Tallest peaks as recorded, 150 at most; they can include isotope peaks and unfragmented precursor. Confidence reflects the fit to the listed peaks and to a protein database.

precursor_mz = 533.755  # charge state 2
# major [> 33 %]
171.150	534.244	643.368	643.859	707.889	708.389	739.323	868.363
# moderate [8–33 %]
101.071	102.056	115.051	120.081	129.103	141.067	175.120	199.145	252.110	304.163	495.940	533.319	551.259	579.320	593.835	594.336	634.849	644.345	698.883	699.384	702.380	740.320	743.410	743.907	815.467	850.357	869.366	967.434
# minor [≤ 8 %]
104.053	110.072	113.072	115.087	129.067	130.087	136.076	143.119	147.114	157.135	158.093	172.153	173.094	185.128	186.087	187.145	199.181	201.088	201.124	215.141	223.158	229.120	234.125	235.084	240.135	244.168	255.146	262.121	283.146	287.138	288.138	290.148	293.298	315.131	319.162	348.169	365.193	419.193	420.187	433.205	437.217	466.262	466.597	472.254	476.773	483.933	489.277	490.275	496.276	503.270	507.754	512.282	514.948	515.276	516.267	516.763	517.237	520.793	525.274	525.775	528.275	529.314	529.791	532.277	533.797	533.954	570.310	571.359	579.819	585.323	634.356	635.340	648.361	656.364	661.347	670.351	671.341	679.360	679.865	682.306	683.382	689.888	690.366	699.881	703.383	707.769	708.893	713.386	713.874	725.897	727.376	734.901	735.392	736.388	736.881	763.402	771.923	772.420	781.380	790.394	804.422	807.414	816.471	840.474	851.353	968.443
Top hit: VVEGMNFDR
Reliability: secure
Modified residues: none
Molecular formula: C45H71N13O15S
Share of listed intensity explained: 32%
Observed mass: 1065.495 Da
Termini: one end was not made by the enzyme
Residues whose order the peaks leave open: none
Peaks accounted for: 102.056 -> immonium E, 104.053 -> immonium M, 120.081 -> immonium F, 158.093 -> y1-NH3, 171.150 -> a2, 172.153 -> a2 iso1, 175.120 -> y1, 199.145 -> b2, 290.148 -> y2, 420.187 -> y3-NH3, 437.217 -> y3, 551.259 -> y4, 682.306 -> y5, 739.323 -> y6, 740.320 -> y6 iso1, 850.357 -> y7-H2O, 851.353 -> y7-H2O iso1, 868.363 -> y7, 869.366 -> y7 iso1, 967.434 -> y8, 968.443 -> y8 iso1

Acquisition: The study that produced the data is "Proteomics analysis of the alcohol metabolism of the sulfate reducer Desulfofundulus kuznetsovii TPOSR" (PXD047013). The sample originates from Desulfofundulus sp. TPOSR. Sample details: strain: TPOSR (DSM 110707); genome: GCF_011393055.1; material: cells; treatment: lactate (20 mM) as electron donor; time: mid-exponential phase. The proteins were cleaved with trypsin. Run on Orbitrap Exploris 480, fragmented with HCD.